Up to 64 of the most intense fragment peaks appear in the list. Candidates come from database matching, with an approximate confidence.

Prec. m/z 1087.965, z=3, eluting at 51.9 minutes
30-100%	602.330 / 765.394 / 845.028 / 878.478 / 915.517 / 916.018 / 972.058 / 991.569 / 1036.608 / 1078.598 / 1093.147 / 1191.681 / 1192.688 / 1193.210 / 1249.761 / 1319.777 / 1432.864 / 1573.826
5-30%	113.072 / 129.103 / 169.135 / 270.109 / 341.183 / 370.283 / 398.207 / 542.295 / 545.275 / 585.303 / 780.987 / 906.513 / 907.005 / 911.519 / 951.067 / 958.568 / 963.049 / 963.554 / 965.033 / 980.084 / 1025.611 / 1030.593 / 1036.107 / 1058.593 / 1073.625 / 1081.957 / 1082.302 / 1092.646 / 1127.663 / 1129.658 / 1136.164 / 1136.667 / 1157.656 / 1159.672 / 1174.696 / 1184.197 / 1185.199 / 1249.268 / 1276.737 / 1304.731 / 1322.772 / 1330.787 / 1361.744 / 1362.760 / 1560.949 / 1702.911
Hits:
1) GMPVTARVVFVFGPDKKLKLSILYPATTGR: 99%
Calculated mass: 3260.8471 Da; Share of listed intensity explained: 83%; Bonds covered: 15 of 29; Source protein: Peroxiredoxin-6 (PRDX6, P30041); Protein positions: 126-155; Neutral mass: 3260.873 Da
Peak assignments: 602.330 -> y6; 765.394 -> y7 +Y; 878.478 -> y8 +L; 991.569 -> y9 +I; 1078.598 -> y10 +S; 1191.681 -> y11 +L; 1319.777 -> y12 +K; 1432.864 -> y13 +L; 1560.949 -> y14 +K; 780.987 -> y14^2+; 845.028 -> y15^2+ +K; 951.067 -> y17^2+ +PD; 911.519 -> b9; 1058.593 -> b10 +F; 1157.656 -> b11 +V; 1304.731 -> b12 +F; 1361.744 -> b13 +G; 1573.826 -> b15 +PD; 915.517 -> b17^2+ +KK; 972.058 -> b18^2+ +L; 1036.107 -> b19^2+ +K; 1092.646 -> b20^2+ +L; 1136.164 -> b21^2+ +S; 1330.787 -> b24^2+ +ILY; 585.303 -> y6-NH3; 906.513 -> b17-H2O^2+; 907.005 -> b17-NH3^2+; 963.049 -> b18-H2O^2+; 963.554 -> b18-NH3^2+; 1127.663 -> b21-NH3^2+; 1184.197 -> b22-NH3^2+; 1030.593 -> a10; 1129.658 -> a11; 1276.737 -> a12; 1081.957 -> precursor-H2O^3+; 270.109 -> internal GPD; 341.183 -> internal PDK; 370.283 -> internal KKL; 398.207 -> internal GPDK; 916.018 -> b17^2+ iso1; 1036.608 -> b19^2+ iso1; 1093.147 -> b20^2+ iso1; 1136.667 -> b21^2+ iso1; 1192.688 -> y11 iso1

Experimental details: Species: Homo sapiens. The digestion used trypsin. Fragmentation was done with HCD.